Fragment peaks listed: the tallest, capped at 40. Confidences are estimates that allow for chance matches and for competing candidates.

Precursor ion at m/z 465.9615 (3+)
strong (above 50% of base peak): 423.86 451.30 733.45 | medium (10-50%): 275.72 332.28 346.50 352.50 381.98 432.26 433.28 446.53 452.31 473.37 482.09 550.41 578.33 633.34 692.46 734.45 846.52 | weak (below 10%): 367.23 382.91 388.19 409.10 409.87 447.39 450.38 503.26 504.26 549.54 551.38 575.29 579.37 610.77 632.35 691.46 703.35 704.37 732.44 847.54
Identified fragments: 451.30 (y1 +K[+304.2071]); 550.41 (y2 +V); 275.72 (y2++); 332.28 (y3++ +I); 482.09 (y6++ +GLE); 733.45 (b4); 367.23 (b4++); 846.52 (b5 +I); 423.86 (b5++); 452.31 (y1 13C); 551.38 (y2 13C); 734.45 (b4 13C); 847.54 (b5 13C)
Top candidate: [+304.2071]-EGLEIVK[+304.2071]
Confidence: 0.50
Alternatives: [+304.2071]-GLEELVK[+304.2071] 0.25; [+304.2071]-LDAELVK[+304.2071] 0.20
Different peptides fit this precursor.
Precursor neutral mass: 1394.863 Da

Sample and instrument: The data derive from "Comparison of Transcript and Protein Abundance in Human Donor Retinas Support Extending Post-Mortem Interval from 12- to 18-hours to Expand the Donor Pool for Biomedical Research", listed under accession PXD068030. Organism: Homo sapiens. Sample conditions: material: retina (macular punch inferior to fovea); mixed in multiplex: post-mortem interval 12 h and 18 h, 7 donors; fraction: high pH fraction 26% acetonitrile. Protease used: trypsin. The mass spectrometer used was Orbitrap Eclipse, with CID as the fragmentation method. The fragment scans are low resolution (about ±0.5 m/z).